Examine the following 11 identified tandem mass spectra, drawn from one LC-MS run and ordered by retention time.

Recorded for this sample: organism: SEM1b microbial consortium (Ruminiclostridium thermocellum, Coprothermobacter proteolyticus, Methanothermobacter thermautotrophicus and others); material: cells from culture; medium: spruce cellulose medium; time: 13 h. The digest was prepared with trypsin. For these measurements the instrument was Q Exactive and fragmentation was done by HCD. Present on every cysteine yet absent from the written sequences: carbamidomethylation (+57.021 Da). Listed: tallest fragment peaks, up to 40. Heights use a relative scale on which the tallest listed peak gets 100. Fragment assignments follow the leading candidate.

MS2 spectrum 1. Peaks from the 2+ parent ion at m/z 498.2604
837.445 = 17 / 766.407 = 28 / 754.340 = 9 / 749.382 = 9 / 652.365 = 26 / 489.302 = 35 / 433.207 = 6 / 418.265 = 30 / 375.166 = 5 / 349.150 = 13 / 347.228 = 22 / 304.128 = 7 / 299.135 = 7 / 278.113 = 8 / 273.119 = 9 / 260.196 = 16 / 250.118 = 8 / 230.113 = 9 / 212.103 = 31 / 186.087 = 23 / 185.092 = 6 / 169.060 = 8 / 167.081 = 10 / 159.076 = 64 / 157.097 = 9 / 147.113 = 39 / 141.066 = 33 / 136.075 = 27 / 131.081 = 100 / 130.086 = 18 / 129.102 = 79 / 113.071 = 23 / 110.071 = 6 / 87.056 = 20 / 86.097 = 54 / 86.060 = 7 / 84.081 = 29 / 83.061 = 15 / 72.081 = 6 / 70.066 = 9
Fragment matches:
147.113 → y1 +K
260.196 → y2 +L
347.228 → y3 +S
418.265 → y4 +A
489.302 → y5 +A
652.365 → y6 +Y
766.407 → y7 +N
837.445 → y8 +A
159.076 → b2 +AS
230.113 → b3 +A
129.102 → y1-H2O
130.086 → y1-NH3
749.382 → y7-NH3
141.066 → b2-H2O
212.103 → b3-H2O
131.081 → a2
186.087 → int. AN
250.118 → int. NY-CO
273.119 → int. SAN
278.113 → int. NY
349.150 → int. ANY
84.081 → imm(K-NH3)
86.097 → imm(L/I)
87.056 → imm(N)
136.075 → imm(Y)
Best hit: ASANYAASLK
Confidence: secure, 99%
Other candidates: none close
Matched intensity: 85%; Backbone bonds with an ion: 8 of 9; Organism: Thermoclostridium stercorarium

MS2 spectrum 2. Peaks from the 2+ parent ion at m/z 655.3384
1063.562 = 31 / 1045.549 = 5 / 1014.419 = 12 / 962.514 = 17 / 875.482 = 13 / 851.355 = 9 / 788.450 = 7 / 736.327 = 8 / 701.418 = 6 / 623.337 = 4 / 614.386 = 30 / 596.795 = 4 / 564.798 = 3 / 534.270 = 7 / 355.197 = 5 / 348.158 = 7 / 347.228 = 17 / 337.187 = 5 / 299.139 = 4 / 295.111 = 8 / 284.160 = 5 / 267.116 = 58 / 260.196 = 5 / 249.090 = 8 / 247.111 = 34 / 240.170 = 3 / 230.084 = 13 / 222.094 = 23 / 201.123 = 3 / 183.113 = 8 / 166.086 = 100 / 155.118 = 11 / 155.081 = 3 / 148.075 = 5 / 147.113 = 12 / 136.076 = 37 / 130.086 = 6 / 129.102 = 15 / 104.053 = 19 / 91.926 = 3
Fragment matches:
147.113 → y1 +K
260.196 → y2 +L
347.228 → y3 +S
614.386 → y6 +PGI
701.418 → y7 +S
788.450 → y8 +S
875.482 → y9 +S
962.514 → y10 +S
1063.562 → y11 +T
247.111 → b2 +VM(+15.99)
348.158 → b3 +T
129.102 → y1-H2O
130.086 → y1-NH3
1045.549 → y11-H2O
596.795 → y12-H2O(2+)
183.113 → b2-CH4SO
284.160 → b3-CH4SO
623.337 → precursor-CH4SO(2+)
355.197 → int. SPGI
104.053 → imm(M)
Best hit: VM(+15.99)TSSSSPGISLK
Confidence: secure, 99%
Other candidates: none close
Matched intensity: 44%; Backbone bonds with an ion: 9 of 12

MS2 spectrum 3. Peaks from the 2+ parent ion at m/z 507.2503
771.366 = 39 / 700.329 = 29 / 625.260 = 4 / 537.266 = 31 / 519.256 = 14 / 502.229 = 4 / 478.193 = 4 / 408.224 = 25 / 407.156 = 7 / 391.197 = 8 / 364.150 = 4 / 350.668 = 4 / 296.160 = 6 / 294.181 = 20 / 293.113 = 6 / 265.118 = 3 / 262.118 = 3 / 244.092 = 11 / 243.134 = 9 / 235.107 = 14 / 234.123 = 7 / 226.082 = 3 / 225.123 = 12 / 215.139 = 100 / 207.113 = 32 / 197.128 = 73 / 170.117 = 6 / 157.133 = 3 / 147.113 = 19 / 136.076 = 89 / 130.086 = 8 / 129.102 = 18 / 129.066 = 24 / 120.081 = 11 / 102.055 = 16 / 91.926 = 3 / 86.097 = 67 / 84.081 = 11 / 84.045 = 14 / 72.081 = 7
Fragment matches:
147.113 → y1 +K
294.181 → y2 +F
408.224 → y3 +N
537.266 → y4 +E
700.329 → y5 +Y
350.668 → y5(2+)
771.366 → y6 +A
243.134 → b2 +EI
129.102 → y1-H2O
130.086 → y1-NH3
391.197 → y3-NH3
519.256 → y4-H2O
225.123 → b2-H2O
296.160 → b3-H2O
102.055 → a1
215.139 → a2
207.113 → int. AY-CO
226.082 → int. EN-H2O
234.123 → int. NF-CO
235.107 → int. AY
244.092 → int. EN
262.118 → int. NF
265.118 → int. YE-CO
293.113 → int. YE
364.150 → int. AYE
407.156 → int. YEN
478.193 → int. AYEN
84.045 → imm(E-H2O)
84.081 → imm(K-NH3)
86.097 → imm(L/I)
120.081 → imm(F)
136.076 → imm(Y)
Best hit: EIAYENFK
Confidence: secure, 99%
Other candidates: none close
Matched intensity: 84%; Backbone bonds with an ion: 6 of 7; Organism: Coprothermobacter proteolyticus

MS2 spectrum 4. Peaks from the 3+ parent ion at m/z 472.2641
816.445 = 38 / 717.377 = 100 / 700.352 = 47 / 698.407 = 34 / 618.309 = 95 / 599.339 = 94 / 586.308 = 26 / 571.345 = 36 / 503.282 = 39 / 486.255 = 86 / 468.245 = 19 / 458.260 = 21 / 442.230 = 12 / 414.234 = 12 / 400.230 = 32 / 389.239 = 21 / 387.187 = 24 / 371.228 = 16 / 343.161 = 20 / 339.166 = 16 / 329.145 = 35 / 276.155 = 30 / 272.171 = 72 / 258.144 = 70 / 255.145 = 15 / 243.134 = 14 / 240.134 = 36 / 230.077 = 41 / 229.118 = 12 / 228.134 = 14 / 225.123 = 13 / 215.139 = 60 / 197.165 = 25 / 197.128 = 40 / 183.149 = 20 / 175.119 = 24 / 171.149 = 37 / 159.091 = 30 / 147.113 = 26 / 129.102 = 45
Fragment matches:
147.113 → y1 +K
276.155 → y2 +E
389.239 → y3 +L
503.282 → y4 +N
618.309 → y5 +D
717.377 → y6 +V
816.445 → y7 +V
258.144 → b2 +KE
387.187 → b3 +E
486.255 → b4 +V
599.339 → b5 +I
698.407 → b6 +V
129.102 → y1-H2O
371.228 → y3-H2O
700.352 → y6-NH3
240.134 → b2-H2O
468.245 → b4-H2O
458.260 → a4
571.345 → a5
215.139 → int. LE-CO
225.123 → int. LE-H2O
228.134 → int. NL
229.118 → int. EV
230.077 → int. DN
243.134 → int. LE
329.145 → int. VDN
343.161 → int. DNL
442.230 → int. VDNL
Best hit: KEEVIVVDNLEK
Confidence: secure, 99%
Other candidates: none close
Matched intensity: 76%; Backbone bonds with an ion: 10 of 11; Organism: Acetivibrio thermocellus

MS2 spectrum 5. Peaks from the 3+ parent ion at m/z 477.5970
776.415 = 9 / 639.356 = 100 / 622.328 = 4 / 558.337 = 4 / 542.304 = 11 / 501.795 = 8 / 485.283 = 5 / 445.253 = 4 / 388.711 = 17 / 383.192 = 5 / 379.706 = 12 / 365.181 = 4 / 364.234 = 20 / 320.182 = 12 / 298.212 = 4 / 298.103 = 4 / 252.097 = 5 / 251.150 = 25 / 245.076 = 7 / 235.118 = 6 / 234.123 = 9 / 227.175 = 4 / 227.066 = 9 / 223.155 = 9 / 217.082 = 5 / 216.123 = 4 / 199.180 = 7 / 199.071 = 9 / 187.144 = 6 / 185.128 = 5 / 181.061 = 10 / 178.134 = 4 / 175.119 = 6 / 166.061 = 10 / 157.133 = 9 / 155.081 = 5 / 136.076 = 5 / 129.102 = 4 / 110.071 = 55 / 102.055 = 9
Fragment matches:
175.119 → y1 +R
485.283 → y4 +PVN
542.304 → y5 +G
639.356 → y6 +P
320.182 → y6(2+)
776.415 → y7 +H
388.711 → y7(2+)
445.253 → y8(2+) +L
501.795 → y9(2+) +I
558.337 → y10(2+) +L
245.076 → b2 +ED
622.328 → y6-NH3
227.066 → b2-H2O
298.103 → b3-H2O
102.055 → a1
217.082 → a2
155.081 → int. PG
157.133 → int. AL-CO
185.128 → int. AL
199.180 → int. LI-CO
223.155 → int. LH-CO
227.175 → int. LI
235.118 → int. HP
251.150 → int. LH
298.212 → int. ALI
364.234 → int. ILH
110.071 → imm(H)
Best hit: EDALILHPGPVNR
Confidence: secure, 99%
Other candidates: none close
Matched intensity: 81%; Backbone bonds with an ion: 9 of 12; Organism: Acetivibrio thermocellus

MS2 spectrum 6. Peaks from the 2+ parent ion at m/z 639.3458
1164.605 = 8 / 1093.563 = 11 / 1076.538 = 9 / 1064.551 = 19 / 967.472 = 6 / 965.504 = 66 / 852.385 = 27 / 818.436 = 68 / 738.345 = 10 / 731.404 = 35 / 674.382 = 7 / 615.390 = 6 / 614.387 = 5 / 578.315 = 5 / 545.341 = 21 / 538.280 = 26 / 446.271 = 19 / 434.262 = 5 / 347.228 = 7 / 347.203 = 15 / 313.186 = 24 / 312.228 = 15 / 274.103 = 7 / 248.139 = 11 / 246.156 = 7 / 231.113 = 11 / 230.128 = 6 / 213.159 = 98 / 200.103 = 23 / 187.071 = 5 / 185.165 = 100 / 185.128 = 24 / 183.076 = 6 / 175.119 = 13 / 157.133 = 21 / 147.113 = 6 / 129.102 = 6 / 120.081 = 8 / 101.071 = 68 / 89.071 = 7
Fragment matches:
175.119 → y1 +R
246.156 → y2 +A
347.203 → y3 +T
446.271 → y4 +V
545.341 → y5 +V
674.382 → y6 +E
731.404 → y7 +G
818.436 → y8 +S
965.504 → y9 +F
1093.563 → y10 +Q
1164.605 → y11 +A
185.128 → b2 +IA
313.186 → b3 +Q
1076.538 → y10-NH3
538.280 → y10-H2O(2+)
157.133 → a2
187.071 → int. GE
200.103 → int. AQ
274.103 → int. SGE
101.071 → imm(Q)
120.081 → imm(F)
Best hit: IAQFSGEVVTAR
Confidence: secure, 99%
Other candidates: none close
Matched intensity: 58%; Backbone bonds with an ion: 11 of 11; Organism: Coprothermobacter proteolyticus
Likely co-fragmented peptide: VLVINCGSSSLK, 2+, precursor 638.85. Ions: y1 147.113, b2 213.159, b3 312.228, y3 347.228, y4 434.262, y6 578.315, y7 738.345, y8 852.385

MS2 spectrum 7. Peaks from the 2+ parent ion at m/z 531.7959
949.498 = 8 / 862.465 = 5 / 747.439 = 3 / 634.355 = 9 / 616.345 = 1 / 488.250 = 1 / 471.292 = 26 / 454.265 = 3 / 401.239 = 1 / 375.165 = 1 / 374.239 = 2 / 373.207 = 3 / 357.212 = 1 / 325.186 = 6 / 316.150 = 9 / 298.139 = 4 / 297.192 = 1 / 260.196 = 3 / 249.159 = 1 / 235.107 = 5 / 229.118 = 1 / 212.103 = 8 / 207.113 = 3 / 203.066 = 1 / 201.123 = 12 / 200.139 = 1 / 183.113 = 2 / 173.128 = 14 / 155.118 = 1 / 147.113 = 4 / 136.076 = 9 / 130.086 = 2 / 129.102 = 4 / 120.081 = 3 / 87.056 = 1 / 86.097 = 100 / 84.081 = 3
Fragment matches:
147.113 → y1 +K
260.196 → y2 +L
374.239 → y3 +N
471.292 → y4 +P
634.355 → y5 +Y
747.439 → y6 +I
862.465 → y7 +D
949.498 → y8 +S
201.123 → b2 +IS
316.150 → b3 +D
129.102 → y1-H2O
130.086 → y1-NH3
357.212 → y3-NH3
454.265 → y4-NH3
183.113 → b2-H2O
298.139 → b3-H2O
173.128 → a2
203.066 → int. SD
212.103 → int. PN
229.118 → int. DI
325.186 → int. PNL
375.165 → int. YPN
488.250 → int. IYPN
84.081 → imm(K-NH3)
86.097 → imm(L/I)
87.056 → imm(N)
136.076 → imm(Y)
Best hit: ISDIYPNLK
Confidence: secure, 99%
Other candidates: none close
Matched intensity: 93%; Backbone bonds with an ion: 8 of 8; Organism: Acetivibrio thermocellus

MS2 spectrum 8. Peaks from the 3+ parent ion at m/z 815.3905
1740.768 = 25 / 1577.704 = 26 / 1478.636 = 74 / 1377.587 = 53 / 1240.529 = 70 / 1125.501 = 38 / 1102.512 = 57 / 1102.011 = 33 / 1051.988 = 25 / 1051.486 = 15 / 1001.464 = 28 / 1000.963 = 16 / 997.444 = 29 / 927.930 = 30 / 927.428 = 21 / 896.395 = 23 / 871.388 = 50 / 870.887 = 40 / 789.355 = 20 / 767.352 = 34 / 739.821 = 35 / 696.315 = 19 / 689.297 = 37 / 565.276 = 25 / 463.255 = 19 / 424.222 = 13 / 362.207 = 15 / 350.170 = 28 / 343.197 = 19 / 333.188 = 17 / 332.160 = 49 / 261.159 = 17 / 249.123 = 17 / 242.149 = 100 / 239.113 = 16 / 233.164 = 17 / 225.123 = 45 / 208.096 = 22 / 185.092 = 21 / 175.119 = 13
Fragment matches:
175.119 → y1 +R
333.188 → y3 +GT
565.276 → y5 +TM
696.315 → y6 +M
767.352 → y7 +A
896.395 → y8 +E
997.444 → y9 +T
1125.501 → y10 +Q
1240.529 → y11 +D
1377.587 → y12 +H
689.297 → y12(2+)
1478.636 → y13 +T
739.821 → y13(2+)
1577.704 → y14 +V
789.355 → y14(2+)
1740.768 → y15 +Y
870.887 → y15(2+)
927.428 → y16(2+) +I
1000.963 → y17(2+) +F
1051.486 → y18(2+) +T
1102.011 → y19(2+) +T
242.149 → b2 +LQ
343.197 → b3 +T
225.123 → b2-NH3
233.164 → int. FI-CO
239.113 → int. TH
249.123 → int. TF
261.159 → int. FI
332.160 → int. TTF-H2O
350.170 → int. TTF
362.207 → int. TFI
424.222 → int. FIY
463.255 → int. TTFI
871.388 → y15(2+) iso1
927.930 → y16(2+) iso1
1001.464 → y17(2+) iso1
1051.988 → y18(2+) iso1
1102.512 → y19(2+) iso1
Best hit: LQTTFIYVTHDQTEAMTMGTR
Confidence: secure, 99%
Other candidates: none close
Matched intensity: 97%; Backbone bonds with an ion: 17 of 20; Organism: Thermoclostridium stercorarium

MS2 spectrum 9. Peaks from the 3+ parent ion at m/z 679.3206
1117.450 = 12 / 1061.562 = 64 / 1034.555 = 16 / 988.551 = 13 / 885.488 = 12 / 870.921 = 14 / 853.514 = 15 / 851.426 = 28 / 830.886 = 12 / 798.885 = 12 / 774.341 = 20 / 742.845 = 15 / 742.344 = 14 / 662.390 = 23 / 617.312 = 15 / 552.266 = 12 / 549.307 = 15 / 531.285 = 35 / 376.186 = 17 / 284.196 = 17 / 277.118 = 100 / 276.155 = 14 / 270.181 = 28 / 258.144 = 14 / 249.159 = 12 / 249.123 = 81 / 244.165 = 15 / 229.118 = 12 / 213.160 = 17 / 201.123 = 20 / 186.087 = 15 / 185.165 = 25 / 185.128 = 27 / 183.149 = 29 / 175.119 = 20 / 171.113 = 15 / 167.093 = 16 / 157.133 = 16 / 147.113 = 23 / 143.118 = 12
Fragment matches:
147.113 → y1 +K
276.155 → y2 +E
552.266 → y4 +FE
1117.450 → y8
774.341 → y12(2+)
830.886 → y13(2+) +L
277.118 → b2 +FE
376.186 → b3 +V
742.845 → b12(2+)
258.144 → y2-H2O
742.344 → y12-CH4SO(2+)
798.885 → y13-CH4SO(2+)
249.123 → a2
270.181 → int. VLG
284.196 → int. LGL
Best hit: FEVLGLLM(+15.99)HCMHFEEK
Confidence: probable, 90%
Other candidates: none close
Matched intensity: 44%; Backbone bonds with an ion: 7 of 15; Organism: Acetivibrio thermocellus

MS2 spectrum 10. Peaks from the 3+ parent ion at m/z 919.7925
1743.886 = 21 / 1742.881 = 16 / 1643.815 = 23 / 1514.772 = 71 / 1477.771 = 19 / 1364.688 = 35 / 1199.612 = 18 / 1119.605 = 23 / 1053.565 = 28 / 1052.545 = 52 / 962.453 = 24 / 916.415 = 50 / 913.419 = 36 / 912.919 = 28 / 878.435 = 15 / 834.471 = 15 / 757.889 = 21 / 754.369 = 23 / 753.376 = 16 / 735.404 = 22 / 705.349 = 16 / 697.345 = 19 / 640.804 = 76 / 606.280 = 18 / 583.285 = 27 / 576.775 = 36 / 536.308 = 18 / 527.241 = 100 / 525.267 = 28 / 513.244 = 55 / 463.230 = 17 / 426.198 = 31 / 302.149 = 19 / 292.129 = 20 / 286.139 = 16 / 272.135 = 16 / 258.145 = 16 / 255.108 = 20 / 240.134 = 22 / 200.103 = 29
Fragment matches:
536.308 → y4
735.404 → y6 +AQ
834.471 → y7 +V
1119.605 → y10 +GEV
1364.688 → y13 +GGM
1477.771 → y14 +L
272.135 → b2 +DR
583.285 → b5 +PVD
916.415 → b8 +EFG
527.241 → b9(2+) +H
576.775 → b10(2+) +V
640.804 → b11(2+) +Q
697.345 → b12(2+) +L
754.369 → b14(2+) +GG
912.919 → b17(2+) +MGE
962.453 → b18(2+) +V
258.145 → y2-H2O
255.108 → b2-NH3
200.103 → int. AQ
286.139 → int. GEV
913.419 → b17(2+) iso1
Best hit: DRPVDEFGHVQLGGMGEVVAQFLEK
Confidence: secure, 99%
Other candidates: none close
Matched intensity: 56%; Backbone bonds with an ion: 13 of 24; Organism: Coprothermobacter proteolyticus

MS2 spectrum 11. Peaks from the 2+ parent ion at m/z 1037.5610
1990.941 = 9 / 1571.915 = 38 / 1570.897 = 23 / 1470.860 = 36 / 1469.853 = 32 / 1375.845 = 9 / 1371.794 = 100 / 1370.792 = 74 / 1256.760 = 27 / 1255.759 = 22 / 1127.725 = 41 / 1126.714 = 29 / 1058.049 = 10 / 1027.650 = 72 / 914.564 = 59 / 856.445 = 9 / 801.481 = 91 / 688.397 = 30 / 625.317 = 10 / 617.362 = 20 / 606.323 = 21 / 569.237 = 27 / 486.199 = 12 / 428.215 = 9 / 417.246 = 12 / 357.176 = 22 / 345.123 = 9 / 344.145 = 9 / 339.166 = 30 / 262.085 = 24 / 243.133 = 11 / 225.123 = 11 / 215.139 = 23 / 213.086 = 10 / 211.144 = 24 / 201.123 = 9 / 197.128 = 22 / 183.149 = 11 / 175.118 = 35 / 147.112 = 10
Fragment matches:
175.118 → y1 +R
417.246 → y3 +IE
617.362 → y5 +SI
688.397 → y6 +A
801.481 → y7 +L
914.564 → y8 +I
1027.650 → y9 +I
1126.714 → y10 +V
1255.759 → y11 +E
1370.792 → y12 +D
1469.853 → y13 +V
1570.897 → y14 +T
243.133 → b2 +EL
357.176 → b3 +N
225.123 → b2-H2O
339.166 → b3-H2O
486.199 → b4-H2O
215.139 → a2
201.123 → int. TV
262.085 → int. NM(+15.99)
344.145 → int. VDE
1127.725 → y10 iso1
1256.760 → y11 iso1
1371.794 → y12 iso1
1470.860 → y13 iso1
Best hit: ELNM(+15.99)TVDEVIILASIIER
Confidence: secure, 99%
Other candidates: none close
Matched intensity: 79%; Backbone bonds with an ion: 14 of 17; Organism: Acetivibrio thermocellus